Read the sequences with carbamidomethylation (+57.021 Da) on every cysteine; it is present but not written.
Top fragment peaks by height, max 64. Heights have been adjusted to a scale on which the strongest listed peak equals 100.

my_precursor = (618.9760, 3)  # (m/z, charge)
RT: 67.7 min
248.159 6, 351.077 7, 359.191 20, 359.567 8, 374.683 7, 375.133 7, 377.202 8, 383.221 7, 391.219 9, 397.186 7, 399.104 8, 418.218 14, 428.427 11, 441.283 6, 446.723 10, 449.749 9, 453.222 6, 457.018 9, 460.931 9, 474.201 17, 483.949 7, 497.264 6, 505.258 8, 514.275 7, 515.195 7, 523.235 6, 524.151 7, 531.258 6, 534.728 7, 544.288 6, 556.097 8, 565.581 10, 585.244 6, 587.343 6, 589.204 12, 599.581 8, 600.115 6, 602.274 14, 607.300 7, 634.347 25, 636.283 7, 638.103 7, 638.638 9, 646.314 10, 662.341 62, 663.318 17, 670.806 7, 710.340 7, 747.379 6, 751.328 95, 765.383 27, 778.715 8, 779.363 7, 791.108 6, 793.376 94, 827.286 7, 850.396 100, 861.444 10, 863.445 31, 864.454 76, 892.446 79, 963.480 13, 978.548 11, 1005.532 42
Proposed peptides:
1) FNRPFMVIVMDQETK, firm
Formula: C83H131N21O23S2 | Calculated mass: 1853.9168 Da | Precursor mass error: -5.7 ppm | Precursor neutral mass: 1853.906 Da | Order not shown by the fragments: F1-R3, P4-F5, M10-D11, T14-K15
Ion assignments:
* 248.16 = y2
* 377.20 = y3
* 505.26 = y4
* 751.33 = y6
* 850.40 = y7
* 963.48 = y8
* 418.22 = b3
* 662.34 = b5
* 793.38 = b6
* 892.45 = b7
* 446.72 = b7^2+
* 1005.53 = b8
* 359.19 = y3-18
* 602.27 = y5-18
* 497.26 = b4-18
* 544.29 = b9-17^2+
* 634.35 = a5
* 765.38 = a6
* 864.45 = a7
* 375.13 = internal MDQ
* 474.20 = internal VMDQ

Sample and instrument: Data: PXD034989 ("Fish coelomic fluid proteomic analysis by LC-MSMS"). Protease used: trypsin. Measurements were performed with timsTOF Pro as the instrument.